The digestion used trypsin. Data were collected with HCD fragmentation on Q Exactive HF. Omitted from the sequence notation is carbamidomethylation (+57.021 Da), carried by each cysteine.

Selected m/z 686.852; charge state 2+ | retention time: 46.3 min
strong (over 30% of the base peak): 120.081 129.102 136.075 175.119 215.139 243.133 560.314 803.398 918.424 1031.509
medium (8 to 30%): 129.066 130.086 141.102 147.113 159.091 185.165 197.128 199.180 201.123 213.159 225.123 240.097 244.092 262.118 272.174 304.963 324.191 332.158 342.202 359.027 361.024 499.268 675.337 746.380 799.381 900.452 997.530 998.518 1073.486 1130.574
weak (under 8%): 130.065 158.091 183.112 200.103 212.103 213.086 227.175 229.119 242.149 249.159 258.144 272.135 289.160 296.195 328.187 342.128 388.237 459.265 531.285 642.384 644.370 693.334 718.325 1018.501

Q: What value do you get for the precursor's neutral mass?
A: 1371.689 Da, obtained as 2 × (m/z − 1.00728).

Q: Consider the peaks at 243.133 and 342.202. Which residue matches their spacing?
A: The gap equals 99.069 and corresponds to valine (V), which has a residue mass of 99.068.

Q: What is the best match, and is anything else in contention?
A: {"ELVLN(+0.98)GADTAVNR": 0.99}

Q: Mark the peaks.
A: 243.133 = b(2), 215.139 = a(2), 918.424 = y(9), 803.398 = y(8), 1031.509 = y(10), 175.119 = y(1), 560.314 = y(5), 1130.574 = y(11), 342.202 = b(3), 185.165 = internal LV-CO, 675.337 = y(6), 225.123 = b(2)-H2O, 324.191 = b(3)-H2O, 746.380 = y(7), 213.159 = internal LV, 201.123 = internal LN(+0.98)-CO, 129.066 = internal GA, 244.092 = internal N(+0.98)GA, 459.265 = y(4), 328.187 = internal VLN(+0.98), 289.160 = y(2), 229.119 = internal LN(+0.98), 272.135 = y(2)-NH3, 158.091 = y(1)-NH3

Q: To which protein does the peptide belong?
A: Probable E3 ubiquitin-protein ligase HERC4 (Herc4, Q6PAV2), residues 878 to 890.

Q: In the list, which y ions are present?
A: y1, y2, y4, y5, y6, y7, y8, y9, y10 and y11.

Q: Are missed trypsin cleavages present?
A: Zero.